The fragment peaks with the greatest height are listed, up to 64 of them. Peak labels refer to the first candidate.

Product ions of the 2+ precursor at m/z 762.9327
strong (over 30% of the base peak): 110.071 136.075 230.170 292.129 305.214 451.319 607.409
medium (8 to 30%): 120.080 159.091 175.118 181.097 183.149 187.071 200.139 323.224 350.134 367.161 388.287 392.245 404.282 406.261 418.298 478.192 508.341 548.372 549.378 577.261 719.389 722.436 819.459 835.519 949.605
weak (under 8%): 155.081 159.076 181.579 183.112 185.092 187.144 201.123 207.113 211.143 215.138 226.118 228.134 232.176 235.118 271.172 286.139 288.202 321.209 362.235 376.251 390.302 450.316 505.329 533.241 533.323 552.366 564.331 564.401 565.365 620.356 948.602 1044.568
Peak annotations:
| m/z | ion |
|---|---|
| 451.319 | y1+ |
| 607.409 | y3+ |
| 722.436 | y4+ |
| 835.519 | y5+ |
| 948.602 | y6+ |
| 187.071 | b2+ |
| 350.134 | b3+ |
| 478.192 | b4+ |
| 577.261 | b5+ |
| 159.076 | a2+ |
| 286.139 | internal LDG |
| 136.075 | imm Y |
| 305.214 | cleaved tag |
ID: DAYQVILDGVK(tmtpro) - very strong, 99%
Molecular formula: C63[13C]7H114N14[15N]2O21; Precursor error: -0.8 ppm; Matched intensity: 42%; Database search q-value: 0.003; Source protein: Apoptosis inhibitor 5 (Api5, O35841); Organism: Mus musculus; Measured neutral mass: 1523.851 Da; Residues whose order the peaks leave open: D1-A2, G9-V10

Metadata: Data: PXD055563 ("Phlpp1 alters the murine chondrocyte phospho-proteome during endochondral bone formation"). The sample material stems from Mus musculus. Experimental condition: material: chondrocytes; extract: total protein (unenriched); fraction: 09. Digestion protease: trypsin. Data acquired on Orbitrap Fusion Lumos.